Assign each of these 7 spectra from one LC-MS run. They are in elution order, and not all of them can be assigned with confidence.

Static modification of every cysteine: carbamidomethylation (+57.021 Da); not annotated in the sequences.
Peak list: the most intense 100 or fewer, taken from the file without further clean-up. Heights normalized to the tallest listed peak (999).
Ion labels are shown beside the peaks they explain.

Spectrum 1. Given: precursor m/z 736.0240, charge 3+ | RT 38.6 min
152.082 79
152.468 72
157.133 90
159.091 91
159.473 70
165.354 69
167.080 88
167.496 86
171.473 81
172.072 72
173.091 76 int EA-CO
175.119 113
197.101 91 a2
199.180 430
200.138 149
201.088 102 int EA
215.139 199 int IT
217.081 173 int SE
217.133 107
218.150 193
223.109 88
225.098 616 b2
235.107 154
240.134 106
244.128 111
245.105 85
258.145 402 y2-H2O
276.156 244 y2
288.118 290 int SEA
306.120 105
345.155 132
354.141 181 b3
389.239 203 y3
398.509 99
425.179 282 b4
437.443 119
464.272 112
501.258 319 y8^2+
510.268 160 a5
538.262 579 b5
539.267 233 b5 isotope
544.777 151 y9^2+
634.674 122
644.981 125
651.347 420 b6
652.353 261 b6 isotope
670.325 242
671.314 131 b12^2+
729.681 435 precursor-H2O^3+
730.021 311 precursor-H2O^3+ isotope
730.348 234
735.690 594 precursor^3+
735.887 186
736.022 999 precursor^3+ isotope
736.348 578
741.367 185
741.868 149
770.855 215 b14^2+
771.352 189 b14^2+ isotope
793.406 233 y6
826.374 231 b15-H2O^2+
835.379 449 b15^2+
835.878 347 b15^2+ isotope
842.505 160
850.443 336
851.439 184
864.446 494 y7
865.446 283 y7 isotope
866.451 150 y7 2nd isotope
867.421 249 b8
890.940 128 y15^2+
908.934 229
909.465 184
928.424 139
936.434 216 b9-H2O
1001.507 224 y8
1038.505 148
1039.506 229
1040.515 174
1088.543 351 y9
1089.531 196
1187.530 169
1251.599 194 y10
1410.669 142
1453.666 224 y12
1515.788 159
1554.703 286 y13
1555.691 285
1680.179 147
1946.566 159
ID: HSEAIITDSYSHAQEFLEK isolated at M+1, 99%
Molecular formula: C97H145N25O34; Share of listed intensity explained: 61%; Source protein: Gamma-glutamyl phosphate reductase (proA, B0MDN2)

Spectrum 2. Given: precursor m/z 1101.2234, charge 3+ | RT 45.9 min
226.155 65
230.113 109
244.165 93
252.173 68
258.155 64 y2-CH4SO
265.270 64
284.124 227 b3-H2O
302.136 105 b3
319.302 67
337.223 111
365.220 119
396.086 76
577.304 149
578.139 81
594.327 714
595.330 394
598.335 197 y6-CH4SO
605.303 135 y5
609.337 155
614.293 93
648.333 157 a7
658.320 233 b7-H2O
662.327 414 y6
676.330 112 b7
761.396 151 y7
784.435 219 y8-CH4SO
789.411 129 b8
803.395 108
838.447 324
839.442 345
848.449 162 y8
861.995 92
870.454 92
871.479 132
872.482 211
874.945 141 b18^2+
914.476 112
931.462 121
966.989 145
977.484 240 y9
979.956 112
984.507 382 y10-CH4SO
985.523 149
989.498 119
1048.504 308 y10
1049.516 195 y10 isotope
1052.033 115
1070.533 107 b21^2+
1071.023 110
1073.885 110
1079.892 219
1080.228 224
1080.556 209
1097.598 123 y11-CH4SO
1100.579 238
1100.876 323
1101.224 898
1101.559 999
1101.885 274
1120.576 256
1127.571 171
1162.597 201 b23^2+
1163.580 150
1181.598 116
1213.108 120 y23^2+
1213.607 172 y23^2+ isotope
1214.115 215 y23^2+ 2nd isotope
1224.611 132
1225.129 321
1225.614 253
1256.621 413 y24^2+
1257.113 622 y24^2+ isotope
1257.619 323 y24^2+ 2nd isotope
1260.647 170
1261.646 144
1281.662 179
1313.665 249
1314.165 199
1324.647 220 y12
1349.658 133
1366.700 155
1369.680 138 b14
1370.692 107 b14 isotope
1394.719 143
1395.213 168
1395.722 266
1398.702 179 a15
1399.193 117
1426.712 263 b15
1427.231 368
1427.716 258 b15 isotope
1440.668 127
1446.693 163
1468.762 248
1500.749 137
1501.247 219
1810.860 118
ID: ATEFGGLISGEHGIGHGKLDYLAESVGPVSM[+15.9949]R isolated at M+1, 85%; ATEFGGLISGEHGIGHGKLDYLAESVGP[+15.9949]VSMR isolated at M+1, 5%
The doubt is over which residue is modified.
Molecular formula: C144H226N40O47S; Share of listed intensity explained: 35%; Source protein: Glycolate oxidase, subunit GlcD (ANACAC_01345, B0MCQ3)

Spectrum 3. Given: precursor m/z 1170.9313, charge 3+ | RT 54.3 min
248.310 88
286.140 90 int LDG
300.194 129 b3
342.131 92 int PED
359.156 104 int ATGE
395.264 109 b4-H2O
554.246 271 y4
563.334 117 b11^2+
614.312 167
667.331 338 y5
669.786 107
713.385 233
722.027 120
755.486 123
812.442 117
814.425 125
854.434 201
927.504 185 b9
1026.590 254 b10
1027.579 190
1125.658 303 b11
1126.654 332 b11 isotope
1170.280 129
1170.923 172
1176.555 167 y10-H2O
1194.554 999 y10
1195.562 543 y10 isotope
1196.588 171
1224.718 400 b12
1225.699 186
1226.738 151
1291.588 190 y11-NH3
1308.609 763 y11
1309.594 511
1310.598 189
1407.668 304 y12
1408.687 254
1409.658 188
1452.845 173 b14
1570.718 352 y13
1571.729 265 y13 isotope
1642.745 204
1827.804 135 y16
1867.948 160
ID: IVSIVKDGDVVVLDGATGEAYVNPEDSVLEDYK isolated at M+2, 90%
Molecular formula: C155H246N36O56; Share of listed intensity explained: 64%; Source protein: Phosphoenolpyruvate-protein phosphotransferase (ptsP, B0MJA7)

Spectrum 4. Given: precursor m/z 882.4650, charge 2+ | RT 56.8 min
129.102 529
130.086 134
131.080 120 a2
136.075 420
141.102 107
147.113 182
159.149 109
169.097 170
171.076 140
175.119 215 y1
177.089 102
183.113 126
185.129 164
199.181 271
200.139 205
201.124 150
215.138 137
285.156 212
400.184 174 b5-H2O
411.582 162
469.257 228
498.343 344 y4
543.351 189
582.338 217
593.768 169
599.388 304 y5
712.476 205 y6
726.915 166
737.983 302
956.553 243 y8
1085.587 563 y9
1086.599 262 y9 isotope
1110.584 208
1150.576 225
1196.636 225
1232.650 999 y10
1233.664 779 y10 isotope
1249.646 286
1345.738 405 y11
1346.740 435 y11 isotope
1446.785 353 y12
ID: GTASTLFEDELTPILR isolated at M+1, 99%
Molecular formula: C78H127N19O27; Share of listed intensity explained: 49%; Source protein: 1-deoxy-D-xylulose-5-phosphate synthase (dxs, B0MDR7)

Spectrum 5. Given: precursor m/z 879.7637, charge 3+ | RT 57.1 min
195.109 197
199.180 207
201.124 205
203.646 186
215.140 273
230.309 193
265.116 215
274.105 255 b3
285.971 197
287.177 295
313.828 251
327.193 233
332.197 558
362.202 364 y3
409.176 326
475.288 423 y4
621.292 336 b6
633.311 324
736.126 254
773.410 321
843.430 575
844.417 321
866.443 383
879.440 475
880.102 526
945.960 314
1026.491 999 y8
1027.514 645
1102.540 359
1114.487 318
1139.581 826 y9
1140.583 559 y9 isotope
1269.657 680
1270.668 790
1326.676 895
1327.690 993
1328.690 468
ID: TGDYIALTGNM[+15.9949]SGSLLCEYVLSQK isolated at M+1, 90%
Molecular formula: C113H182N28O40S2; Share of listed intensity explained: 24%; Source protein: Phosphoglucomutase (ANACAC_02851, B0MH89)

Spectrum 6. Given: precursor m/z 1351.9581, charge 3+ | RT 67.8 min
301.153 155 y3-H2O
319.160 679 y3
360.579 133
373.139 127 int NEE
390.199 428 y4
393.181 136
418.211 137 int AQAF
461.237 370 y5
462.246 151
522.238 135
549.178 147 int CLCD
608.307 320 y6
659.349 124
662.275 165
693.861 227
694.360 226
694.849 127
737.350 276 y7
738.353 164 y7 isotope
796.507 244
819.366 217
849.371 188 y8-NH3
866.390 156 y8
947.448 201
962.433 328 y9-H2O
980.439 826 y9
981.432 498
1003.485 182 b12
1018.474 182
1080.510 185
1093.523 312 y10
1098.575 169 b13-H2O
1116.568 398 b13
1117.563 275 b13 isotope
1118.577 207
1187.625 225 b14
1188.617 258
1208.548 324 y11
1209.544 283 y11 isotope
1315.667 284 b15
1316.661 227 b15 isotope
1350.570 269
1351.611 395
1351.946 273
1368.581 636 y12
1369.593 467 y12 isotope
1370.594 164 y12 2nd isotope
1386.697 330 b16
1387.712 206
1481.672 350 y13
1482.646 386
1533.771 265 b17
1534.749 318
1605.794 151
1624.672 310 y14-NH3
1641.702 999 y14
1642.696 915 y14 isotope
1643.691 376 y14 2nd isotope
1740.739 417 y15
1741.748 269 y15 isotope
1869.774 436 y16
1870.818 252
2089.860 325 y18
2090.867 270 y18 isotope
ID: VGVIGAGTM[+15.9949]GSGIAQAFAQTEGYEVCLCDINEEFAAN[+0.9840]GK isolated at M+2, 70%; anything else, 30%

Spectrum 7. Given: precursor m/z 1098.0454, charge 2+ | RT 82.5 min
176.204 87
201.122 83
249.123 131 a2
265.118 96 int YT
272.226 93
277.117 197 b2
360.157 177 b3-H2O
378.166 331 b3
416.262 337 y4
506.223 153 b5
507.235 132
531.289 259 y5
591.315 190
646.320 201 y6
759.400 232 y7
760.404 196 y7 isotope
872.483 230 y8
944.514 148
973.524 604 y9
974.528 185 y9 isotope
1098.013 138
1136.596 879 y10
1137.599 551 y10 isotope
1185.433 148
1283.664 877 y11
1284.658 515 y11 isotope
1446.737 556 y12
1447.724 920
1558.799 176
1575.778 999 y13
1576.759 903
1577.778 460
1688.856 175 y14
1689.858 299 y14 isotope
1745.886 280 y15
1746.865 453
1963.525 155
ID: FETAGIEYFYTLIDDAVAR isolated at M+1, 99%
Molecular formula: C102H148N22O32; Share of listed intensity explained: 67%; Source protein: Isocitrate dehydrogenase [NADP] (ANACAC_00151, B0M9I3)

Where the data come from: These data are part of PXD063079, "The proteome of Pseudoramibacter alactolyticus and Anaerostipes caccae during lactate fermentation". The study covers Anaerostipes caccae and Pseudoramibacter alactolyticus. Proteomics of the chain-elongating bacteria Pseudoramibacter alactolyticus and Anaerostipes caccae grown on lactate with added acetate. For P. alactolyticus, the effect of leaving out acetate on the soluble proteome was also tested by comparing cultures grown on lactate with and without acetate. Recorded for this sample: material: cells; time: mid-exponential phase. Enzyme used for proteolysis: trypsin. Instrument = Q Exactive; fragmentation = HCD.